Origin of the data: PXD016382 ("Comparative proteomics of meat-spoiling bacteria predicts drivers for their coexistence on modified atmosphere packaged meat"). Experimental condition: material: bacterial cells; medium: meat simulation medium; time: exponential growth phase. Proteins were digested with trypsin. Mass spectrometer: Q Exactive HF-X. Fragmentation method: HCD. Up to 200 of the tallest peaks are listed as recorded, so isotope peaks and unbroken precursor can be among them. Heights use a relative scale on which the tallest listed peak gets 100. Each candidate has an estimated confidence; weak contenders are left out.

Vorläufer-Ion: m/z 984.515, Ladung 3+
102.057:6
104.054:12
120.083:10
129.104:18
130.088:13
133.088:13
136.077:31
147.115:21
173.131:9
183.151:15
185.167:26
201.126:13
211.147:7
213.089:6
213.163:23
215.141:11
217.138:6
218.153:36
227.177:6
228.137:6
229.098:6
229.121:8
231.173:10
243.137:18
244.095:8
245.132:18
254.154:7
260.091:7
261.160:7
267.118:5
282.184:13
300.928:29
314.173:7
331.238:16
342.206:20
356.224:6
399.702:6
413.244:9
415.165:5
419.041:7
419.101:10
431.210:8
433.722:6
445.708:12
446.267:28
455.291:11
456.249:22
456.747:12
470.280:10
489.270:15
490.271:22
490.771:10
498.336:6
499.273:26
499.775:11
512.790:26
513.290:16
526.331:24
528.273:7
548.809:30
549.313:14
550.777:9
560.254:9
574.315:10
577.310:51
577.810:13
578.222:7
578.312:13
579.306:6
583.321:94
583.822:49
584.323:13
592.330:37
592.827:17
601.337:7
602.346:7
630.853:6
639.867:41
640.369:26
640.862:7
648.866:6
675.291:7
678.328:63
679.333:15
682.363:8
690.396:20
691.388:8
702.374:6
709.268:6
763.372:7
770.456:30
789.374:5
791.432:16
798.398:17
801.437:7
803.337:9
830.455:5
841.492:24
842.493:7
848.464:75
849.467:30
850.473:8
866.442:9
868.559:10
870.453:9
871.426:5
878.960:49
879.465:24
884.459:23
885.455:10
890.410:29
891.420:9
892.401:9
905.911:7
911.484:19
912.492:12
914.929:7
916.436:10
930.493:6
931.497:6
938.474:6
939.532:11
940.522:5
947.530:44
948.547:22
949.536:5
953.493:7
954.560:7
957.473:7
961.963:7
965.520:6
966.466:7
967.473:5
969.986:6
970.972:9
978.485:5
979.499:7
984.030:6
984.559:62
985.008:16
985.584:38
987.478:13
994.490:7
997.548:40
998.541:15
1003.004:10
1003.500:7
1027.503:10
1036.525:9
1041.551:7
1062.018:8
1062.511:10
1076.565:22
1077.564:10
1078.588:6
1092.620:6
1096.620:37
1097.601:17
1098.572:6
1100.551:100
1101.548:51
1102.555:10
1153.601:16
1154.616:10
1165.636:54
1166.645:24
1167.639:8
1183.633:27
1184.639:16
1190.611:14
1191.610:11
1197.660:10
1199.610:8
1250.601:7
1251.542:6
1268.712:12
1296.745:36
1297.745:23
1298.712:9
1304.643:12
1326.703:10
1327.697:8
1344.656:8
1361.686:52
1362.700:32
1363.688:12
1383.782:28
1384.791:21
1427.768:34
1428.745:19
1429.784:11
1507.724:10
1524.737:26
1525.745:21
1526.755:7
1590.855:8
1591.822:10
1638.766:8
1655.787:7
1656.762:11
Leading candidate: EAIRPDTTLVSIMYGNNEVGTLMDIAK
Confidence in the match: almost certain
PTMs: none
Theoretical neutral mass: 2950.4780 Da
Bonds covered: 22 of 26
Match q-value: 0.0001
Organism: Carnobacterium maltaromaticum
Order taken from the database: E1-I3, P5-D6
What each peak is:
583.32 b11-H2O^2
848.46 y8
1165.64 b11-H2O
1361.69 y13
577.31 y5
583.82 b11-H2O^2 iso1
947.53 y9
639.87 b12-H2O^2
997.55 b9
1096.62 b10
592.33 b11^2
1296.75 b12
218.15 y2
1427.77 b13
1362.70 y13 iso1
136.08 immonium Y
849.47 y8 iso1
548.81 b10^2
446.27 y4
1183.63 b11
499.27 b9^2
1524.74 y14
185.17 internal LV-CO
640.37 b12-H2O^2 iso1
1166.65 b11-H2O iso1
884.46 b8
1297.75 b12 iso1
213.16 internal LV
490.27 b9-H2O^2
1076.57 y10
147.12 y1
1525.75 y14 iso1
690.40 y6
129.10 y1-H2O
592.83 b11^2 iso1
791.43 y7
331.24 y3
1184.64 b11 iso1
1190.61 y11
549.31 b10^2 iso1
578.31 y5 iso1
201.13 y2-NH3
584.32 b11-H2O^2 iso2
130.09 y1-NH3
1304.64 y12
104.05 immonium M
499.78 b9^2 iso1
1191.61 y11 iso1
215.14 internal TL
1003.00 b18^2
1077.56 y10 iso1
490.77 b9-H2O^2 iso1
1507.72 y14-NH3
470.28 b4
885.46 b8 iso1
866.44 b8-H2O
1344.66 y13-NH3
1590.86 b14
244.10 internal NE
682.36 b6
229.12 internal EV
1638.77 y15-NH3
1167.64 b11-H2O iso2
850.47 y8 iso2
1526.76 y14 iso2
1003.50 b18^2 iso1
314.17 b3
528.27 internal PDTTL
1655.79 y15
994.49 b18-NH3^2
1078.59 b10-H2O
930.49 y9-NH3
213.09 internal PD
938.47 b17^2
931.50 y9-NH3 iso1
648.87 b12^2
229.10 internal NN
433.72 b8-H2O^2
102.06 a1
830.46 y8-H2O
415.17 internal GNNE